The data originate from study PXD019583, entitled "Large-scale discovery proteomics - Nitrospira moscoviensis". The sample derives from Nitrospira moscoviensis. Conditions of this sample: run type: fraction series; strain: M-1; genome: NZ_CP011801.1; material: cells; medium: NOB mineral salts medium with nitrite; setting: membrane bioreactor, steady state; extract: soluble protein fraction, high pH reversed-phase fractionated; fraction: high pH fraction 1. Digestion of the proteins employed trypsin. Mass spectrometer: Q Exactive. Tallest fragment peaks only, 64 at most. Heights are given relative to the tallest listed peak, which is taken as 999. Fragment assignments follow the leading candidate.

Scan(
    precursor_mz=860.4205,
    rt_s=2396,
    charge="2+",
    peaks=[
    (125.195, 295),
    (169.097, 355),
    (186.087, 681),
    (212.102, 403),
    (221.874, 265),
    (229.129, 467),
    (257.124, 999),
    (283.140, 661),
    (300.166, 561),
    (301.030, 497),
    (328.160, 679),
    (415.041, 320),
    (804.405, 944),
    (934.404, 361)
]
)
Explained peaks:
- y8, 804.405
- b4, 257.124
- b5 +A, 328.160
- a4, 229.129
- a5, 300.166
- int AGG, 186.087
Possible identities:
1. AAGGAATDTSLGSEAAIEK - 60%